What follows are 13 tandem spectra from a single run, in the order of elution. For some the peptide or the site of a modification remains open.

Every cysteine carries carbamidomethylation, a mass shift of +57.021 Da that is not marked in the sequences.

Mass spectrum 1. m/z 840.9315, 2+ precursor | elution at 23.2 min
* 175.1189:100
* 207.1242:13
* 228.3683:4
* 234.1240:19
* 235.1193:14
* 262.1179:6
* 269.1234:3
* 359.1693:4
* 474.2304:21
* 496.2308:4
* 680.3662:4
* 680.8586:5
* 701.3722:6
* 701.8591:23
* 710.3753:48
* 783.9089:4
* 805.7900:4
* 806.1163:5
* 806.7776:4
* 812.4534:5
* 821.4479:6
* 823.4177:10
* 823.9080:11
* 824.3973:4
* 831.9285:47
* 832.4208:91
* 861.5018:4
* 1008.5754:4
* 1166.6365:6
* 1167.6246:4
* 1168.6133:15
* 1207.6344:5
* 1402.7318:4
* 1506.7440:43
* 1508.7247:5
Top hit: NFPHGLGQISRPSDR
Estimated confidence: 90%
Error: -0.4 ppm
Bonds covered: 6 of 14
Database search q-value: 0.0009
Protein's organism: Caulobacter vibrioides
Precursor neutral mass: 1679.848 Da
Assigned peaks: 175.1189: y1, 474.2304: y4, 710.3753: y13²⁺, 783.9089: y14²⁺, 262.1179: b2, 359.1693: b3, 496.2308: b4, 1207.6344: b11, 1506.7440: b14, 1167.6246: y11-H2O, 1168.6133: y11-NH3, 701.3722: y13-H2O²⁺, 701.8591: y13-NH3²⁺, 234.1240: a2, 831.9285: precursor-H2O²⁺, 832.4208: precursor-NH3²⁺, 207.1242: internal-PH-CO, 235.1193: internal-PH

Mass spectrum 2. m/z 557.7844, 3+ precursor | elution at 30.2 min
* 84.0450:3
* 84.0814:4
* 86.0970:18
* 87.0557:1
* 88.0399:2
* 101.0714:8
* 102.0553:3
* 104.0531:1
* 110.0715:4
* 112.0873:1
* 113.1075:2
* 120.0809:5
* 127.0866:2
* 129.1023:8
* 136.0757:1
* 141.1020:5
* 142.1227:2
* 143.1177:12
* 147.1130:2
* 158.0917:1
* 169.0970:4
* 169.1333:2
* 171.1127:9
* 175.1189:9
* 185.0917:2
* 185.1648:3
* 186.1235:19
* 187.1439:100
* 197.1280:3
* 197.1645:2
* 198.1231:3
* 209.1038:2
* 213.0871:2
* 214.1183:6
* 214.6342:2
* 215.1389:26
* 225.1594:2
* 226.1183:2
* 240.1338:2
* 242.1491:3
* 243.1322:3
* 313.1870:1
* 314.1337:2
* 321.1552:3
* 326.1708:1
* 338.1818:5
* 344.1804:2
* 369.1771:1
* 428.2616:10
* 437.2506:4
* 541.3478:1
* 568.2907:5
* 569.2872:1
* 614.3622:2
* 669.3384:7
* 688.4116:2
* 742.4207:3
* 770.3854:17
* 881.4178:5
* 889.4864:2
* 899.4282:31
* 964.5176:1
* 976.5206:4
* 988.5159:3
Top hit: no reliable match
Precursor neutral mass: 1670.331 Da
Some peaks fit a peptide that may have been co-isolated: TLETTMVYR, charge 2, m/z 557.28; its peaks: 175.1189: y1, 215.1389: b2, 338.1818: y2, 344.1804: b3, 437.2506: y3, 568.2907: y4, 669.3384: y5, 770.3854: y6, 899.4282: y7

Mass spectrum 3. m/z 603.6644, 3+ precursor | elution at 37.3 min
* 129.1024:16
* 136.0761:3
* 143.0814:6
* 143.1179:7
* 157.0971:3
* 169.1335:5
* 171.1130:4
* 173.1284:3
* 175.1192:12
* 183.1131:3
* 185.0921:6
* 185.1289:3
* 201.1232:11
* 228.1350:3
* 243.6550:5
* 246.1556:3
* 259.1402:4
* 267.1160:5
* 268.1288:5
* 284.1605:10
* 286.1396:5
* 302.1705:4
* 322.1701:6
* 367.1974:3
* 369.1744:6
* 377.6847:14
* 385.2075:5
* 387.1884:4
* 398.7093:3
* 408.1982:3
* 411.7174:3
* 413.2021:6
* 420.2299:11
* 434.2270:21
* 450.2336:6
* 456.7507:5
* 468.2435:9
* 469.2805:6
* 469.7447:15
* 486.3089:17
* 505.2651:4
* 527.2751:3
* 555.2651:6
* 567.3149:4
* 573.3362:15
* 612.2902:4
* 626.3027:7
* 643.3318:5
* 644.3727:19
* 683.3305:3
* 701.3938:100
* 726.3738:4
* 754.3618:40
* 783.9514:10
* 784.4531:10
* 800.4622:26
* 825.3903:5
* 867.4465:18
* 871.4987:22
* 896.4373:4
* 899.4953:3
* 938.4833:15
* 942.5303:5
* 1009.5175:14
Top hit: unknown
Precursor neutral mass: 1807.971 Da

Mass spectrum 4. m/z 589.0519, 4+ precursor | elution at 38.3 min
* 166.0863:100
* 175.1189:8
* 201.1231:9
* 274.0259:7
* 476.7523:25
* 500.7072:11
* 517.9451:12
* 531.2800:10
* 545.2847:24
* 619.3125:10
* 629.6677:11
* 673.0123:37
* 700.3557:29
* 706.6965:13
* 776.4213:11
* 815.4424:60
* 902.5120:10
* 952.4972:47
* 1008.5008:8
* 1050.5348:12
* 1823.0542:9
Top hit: unidentified
Precursor neutral mass: 2352.178 Da

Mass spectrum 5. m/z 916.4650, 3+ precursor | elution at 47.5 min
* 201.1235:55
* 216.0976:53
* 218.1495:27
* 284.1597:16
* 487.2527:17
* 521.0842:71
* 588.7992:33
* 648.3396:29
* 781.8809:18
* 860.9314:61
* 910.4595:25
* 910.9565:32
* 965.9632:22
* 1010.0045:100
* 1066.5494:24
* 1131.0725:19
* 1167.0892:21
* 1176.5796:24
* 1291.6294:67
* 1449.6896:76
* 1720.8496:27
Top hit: no confident match
Precursor neutral mass: 2746.373 Da

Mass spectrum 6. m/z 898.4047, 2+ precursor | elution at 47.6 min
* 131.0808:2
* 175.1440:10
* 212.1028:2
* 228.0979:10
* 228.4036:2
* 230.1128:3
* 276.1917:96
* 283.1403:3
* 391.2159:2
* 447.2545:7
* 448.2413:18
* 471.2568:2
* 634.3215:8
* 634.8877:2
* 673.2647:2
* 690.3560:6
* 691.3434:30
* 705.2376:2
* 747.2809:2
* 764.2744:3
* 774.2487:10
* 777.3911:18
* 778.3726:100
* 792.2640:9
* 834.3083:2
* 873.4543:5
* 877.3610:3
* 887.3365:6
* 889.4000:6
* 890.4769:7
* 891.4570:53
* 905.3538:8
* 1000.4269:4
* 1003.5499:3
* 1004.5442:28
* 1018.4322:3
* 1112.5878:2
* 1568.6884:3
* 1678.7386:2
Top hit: RCEDCRDLATCALR
Estimated confidence: 60%
Precursor neutral mass: 1794.795 Da
Assigned peaks: 691.3434: y6, 889.4000: precursor-H2O²⁺

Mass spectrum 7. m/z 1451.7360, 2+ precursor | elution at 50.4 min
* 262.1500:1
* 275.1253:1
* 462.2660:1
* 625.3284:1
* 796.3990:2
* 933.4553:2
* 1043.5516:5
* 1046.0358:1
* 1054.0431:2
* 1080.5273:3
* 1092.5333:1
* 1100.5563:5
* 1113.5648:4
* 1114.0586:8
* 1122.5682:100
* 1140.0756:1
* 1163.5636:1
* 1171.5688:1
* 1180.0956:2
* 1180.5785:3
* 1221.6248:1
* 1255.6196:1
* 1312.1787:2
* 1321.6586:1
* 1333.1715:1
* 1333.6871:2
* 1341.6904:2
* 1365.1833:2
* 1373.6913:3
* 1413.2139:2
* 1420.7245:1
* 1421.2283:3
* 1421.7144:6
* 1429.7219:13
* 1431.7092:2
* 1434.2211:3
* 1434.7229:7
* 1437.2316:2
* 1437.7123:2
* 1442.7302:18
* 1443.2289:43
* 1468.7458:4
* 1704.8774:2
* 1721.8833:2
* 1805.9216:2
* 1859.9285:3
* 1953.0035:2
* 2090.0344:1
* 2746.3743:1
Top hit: GYPLLDHHFTPRPGAAETAFVYSISR
Estimated confidence: 90%
Error: +0.4 ppm
Bonds covered: 12 of 25
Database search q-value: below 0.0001
Protein's organism: Caulobacter vibrioides
Precursor neutral mass: 2901.457 Da
Assigned peaks: 262.1500: y2, 462.2660: y4, 625.3284: y5, 1043.5516: y9, 1468.7458: y14, 1721.8833: y16, 1054.0431: y19²⁺, 1122.5682: y20²⁺, 1180.0956: y21²⁺, 1341.6904: y24²⁺, 796.3990: b7, 933.4553: b8, 1080.5273: b9, 1434.7229: b12, 1859.9285: b17, 1704.8774: y16-NH3, 1805.9216: y17-NH3, 1953.0035: y18-NH3, 2090.0344: y19-NH3, 1113.5648: y20-H2O²⁺, 1114.0586: y20-NH3²⁺, 1171.5688: y21-NH3²⁺, 1333.1715: y24-NH3²⁺, 1163.5636: b10-H2O, 1255.6196: b23-H2O²⁺, 1442.7302: precursor-H2O²⁺, 1443.2289: precursor-NH3²⁺, 275.1253: internal-HH

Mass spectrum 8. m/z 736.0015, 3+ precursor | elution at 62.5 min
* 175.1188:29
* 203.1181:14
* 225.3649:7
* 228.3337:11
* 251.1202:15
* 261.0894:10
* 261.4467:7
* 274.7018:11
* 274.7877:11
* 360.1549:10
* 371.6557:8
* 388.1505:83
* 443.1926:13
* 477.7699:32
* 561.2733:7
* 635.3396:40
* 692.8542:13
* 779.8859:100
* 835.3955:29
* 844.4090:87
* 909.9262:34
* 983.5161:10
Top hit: [-17.0265]-QEFMESSDLSDIIHEMRR
Estimated confidence: 90%
Error: -0.2 ppm
Bonds covered: 7 of 17
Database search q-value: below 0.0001
Protein's organism: Caulobacter vibrioides
Precursor neutral mass: 2204.983 Da
Assigned peaks: 175.1188: y1, 477.7699: y7²⁺, 635.3396: y10²⁺, 692.8542: y11²⁺, 779.8859: y13²⁺, 844.4090: y14²⁺, 909.9262: y15²⁺, 388.1505: b3, 835.3955: y14-H2O²⁺, 360.1549: a3, 261.0894: internal-ME

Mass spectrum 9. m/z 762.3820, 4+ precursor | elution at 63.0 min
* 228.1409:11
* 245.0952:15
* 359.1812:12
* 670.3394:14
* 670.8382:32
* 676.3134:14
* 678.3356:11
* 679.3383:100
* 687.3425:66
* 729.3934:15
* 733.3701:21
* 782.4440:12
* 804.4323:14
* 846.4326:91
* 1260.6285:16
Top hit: KGM[+15.9949]DTLALPM[+15.9949]VANFPAPPTEEASTAIWR
Estimated confidence: 60%
Precursor neutral mass: 3045.499 Da
Assigned peaks: 804.4323: y7, 679.3383: y12²⁺, 846.4326: b8, 1260.6285: b12, 670.3394: y12-H2O²⁺, 670.8382: y12-NH3²⁺, 782.4440: b8-CH4SO, 245.0952: internal-PM[+15.9949], 676.3134: internal-PM[+15.9949]VANF

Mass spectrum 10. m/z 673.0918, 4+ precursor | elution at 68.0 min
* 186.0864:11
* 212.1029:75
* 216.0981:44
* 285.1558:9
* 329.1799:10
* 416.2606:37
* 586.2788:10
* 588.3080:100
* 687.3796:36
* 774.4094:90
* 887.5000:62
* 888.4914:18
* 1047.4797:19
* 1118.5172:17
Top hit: SQIANFGEEAAVSDVGQVLSVGDGIAR
Estimated confidence: 90%
Error: +1.0 ppm
Bonds covered: 9 of 26
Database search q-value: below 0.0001
Protein's organism: Caulobacter vibrioides
Precursor neutral mass: 2688.338 Da
Assigned peaks: 416.2606: y4, 588.3080: y6, 687.3796: y7, 774.4094: y8, 887.5000: y9, 216.0981: b2, 329.1799: b3, 1047.4797: b10, 1118.5172: b11, 186.0864: internal-AN, 285.1558: internal-VGQ

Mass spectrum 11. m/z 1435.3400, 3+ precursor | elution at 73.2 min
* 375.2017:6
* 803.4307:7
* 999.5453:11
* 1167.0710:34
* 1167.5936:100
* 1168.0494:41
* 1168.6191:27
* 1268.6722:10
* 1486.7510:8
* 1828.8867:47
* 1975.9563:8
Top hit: VTGGQTYAWEADSTYVQNPPYFPNMSMTPAPVTDIVEAR
Estimated confidence: 60%
Precursor neutral mass: 4302.998 Da
Assigned peaks: 375.2017: y3, 803.4307: y7, 999.5453: y9, 1268.6722: y12, 1486.7510: y14, 1828.8867: y17, 1975.9563: y18, 1167.0710: y21²⁺

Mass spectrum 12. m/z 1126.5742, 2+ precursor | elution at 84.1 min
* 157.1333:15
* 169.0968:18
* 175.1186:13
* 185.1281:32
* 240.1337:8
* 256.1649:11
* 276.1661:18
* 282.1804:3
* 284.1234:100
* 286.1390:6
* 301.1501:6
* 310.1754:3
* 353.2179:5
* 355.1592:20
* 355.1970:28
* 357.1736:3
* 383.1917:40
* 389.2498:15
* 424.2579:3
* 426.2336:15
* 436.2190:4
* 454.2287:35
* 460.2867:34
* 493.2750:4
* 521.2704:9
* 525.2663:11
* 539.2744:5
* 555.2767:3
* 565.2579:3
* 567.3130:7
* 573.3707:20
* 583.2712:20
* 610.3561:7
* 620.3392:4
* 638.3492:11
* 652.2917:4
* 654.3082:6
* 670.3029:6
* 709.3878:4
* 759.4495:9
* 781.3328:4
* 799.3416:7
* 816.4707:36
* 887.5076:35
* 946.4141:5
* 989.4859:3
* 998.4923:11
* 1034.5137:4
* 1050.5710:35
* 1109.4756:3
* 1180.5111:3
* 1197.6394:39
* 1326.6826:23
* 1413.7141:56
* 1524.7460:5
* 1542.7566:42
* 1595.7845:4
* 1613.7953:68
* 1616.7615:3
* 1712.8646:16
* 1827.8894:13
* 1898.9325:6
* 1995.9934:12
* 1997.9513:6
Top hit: no peptide assigned
Precursor neutral mass: 2251.134 Da
Some peaks fit a peptide that may have been co-isolated: ALAPADVAESEFYAGWIALTR, charge 2, m/z 1126.07; its peaks: 175.1186: y1, 185.1281: b2, 256.1649: b3, 276.1661: y2, 353.2179: b4, 389.2498: y3, 424.2579: b5, 460.2867: y4, 573.3707: y5, 638.3492: b7, 709.3878: b8, 759.4495: y6, 816.4707: y7, 887.5076: y8, 1050.5710: y9, 1197.6394: y10, 1326.6826: y11, 1413.7141: y12, 1542.7566: y13, 1613.7953: y14, 1712.8646: y15, 1827.8894: y16, 1898.9325: y17, 1995.9934: y18

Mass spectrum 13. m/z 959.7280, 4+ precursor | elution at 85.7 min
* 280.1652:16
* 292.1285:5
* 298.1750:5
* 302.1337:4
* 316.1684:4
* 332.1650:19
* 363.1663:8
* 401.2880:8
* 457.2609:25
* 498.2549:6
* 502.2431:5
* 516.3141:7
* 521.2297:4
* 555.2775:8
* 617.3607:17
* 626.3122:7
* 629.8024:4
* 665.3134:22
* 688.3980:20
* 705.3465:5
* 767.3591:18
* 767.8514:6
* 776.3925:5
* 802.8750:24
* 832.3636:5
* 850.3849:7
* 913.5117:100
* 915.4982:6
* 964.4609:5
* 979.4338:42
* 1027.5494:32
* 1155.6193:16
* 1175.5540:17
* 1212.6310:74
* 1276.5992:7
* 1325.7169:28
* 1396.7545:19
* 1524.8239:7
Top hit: M[+15.9949]IAWFGGAEPVTAEGAMALASAYQAIGQNPQATDLIR
Estimated confidence: 90%
Error: +3.1 ppm
Bonds covered: 17 of 36
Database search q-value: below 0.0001
Protein's organism: Caulobacter vibrioides
Precursor neutral mass: 3834.883 Da
Assigned peaks: 401.2880: y3, 516.3141: y4, 617.3607: y5, 688.3980: y6, 913.5117: y8, 457.2609: y8²⁺, 1027.5494: y9, 1155.6193: y10, 1212.6310: y11, 1325.7169: y12, 1396.7545: y13, 1524.8239: y14, 332.1650: b3, 665.3134: b5, 850.3849: b8, 979.4338: b9, 1175.5540: b11, 1276.5992: b12, 280.1652: internal-PVT-H2O, 292.1285: internal-YQ, 298.1750: internal-PVT, 302.1337: internal-TAE, 316.1684: internal-MAL, 363.1663: internal-AYQ, 498.2549: internal-PVTAE, 555.2775: internal-PVTAEG, 626.3122: internal-PQATDL

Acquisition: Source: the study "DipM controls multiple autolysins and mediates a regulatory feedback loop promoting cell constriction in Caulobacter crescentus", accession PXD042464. The biological source of the sample is Caulobacter vibrioides. The study maps protein interaction partners of the cell-division regulator DipM and its autolysin targets in Caulobacter crescentus by crosslinking co-immunoprecipitation and mass spectrometry. These runs belong to the SdpA-FLAG bait experiment, in which the FLAG-tagged lytic transglycosylase SdpA is compared with an untagged SdpA control strain. Experimental condition: strain: NA1000 derivative; material: cells; extract: anti-FLAG co-immunoprecipitation after formaldehyde crosslinking. The proteins had been digested by trypsin. Setup: Q Exactive Plus, HCD.